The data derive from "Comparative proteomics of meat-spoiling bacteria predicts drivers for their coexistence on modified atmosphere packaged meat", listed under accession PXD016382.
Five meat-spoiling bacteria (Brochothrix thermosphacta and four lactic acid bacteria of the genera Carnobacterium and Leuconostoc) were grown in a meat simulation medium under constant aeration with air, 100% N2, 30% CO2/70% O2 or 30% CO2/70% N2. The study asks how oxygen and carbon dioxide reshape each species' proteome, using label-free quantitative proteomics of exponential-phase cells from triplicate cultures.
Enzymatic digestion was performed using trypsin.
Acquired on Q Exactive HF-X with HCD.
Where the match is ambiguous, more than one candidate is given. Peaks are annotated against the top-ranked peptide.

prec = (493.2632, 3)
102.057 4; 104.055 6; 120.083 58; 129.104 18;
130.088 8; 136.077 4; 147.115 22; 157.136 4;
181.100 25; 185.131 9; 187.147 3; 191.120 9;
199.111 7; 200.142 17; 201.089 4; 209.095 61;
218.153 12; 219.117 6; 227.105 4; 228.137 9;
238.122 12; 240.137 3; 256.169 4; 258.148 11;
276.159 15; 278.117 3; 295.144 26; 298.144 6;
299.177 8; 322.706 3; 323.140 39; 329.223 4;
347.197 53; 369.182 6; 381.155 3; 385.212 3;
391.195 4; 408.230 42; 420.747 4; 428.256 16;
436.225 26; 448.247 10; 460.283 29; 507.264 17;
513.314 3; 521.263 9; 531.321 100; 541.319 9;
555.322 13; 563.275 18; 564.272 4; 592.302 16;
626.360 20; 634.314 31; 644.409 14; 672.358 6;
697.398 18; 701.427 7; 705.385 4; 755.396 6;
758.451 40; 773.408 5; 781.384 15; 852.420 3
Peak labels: 102.057: imm E; 120.083: imm F; 129.104: y1-H2O+; 130.088: y1-NH3+; 147.115: y1+; 200.142: y2-H2O+; 218.153: y2+; 298.144: internal PEA; 329.223: b3+; 347.197: y3+; 369.182: internal PEAA; 391.195: y7++; 448.247: y4+; 555.322: b5+; 563.275: y5+; 626.360: b6+; 634.314: y6+; 697.398: b7+; 781.384: y7+; 852.420: y8+
Peptide: KVTPEAAFADTEAK
Confidence: 0.99
Matched intensity: 35%; Bond coverage: 10 of 13; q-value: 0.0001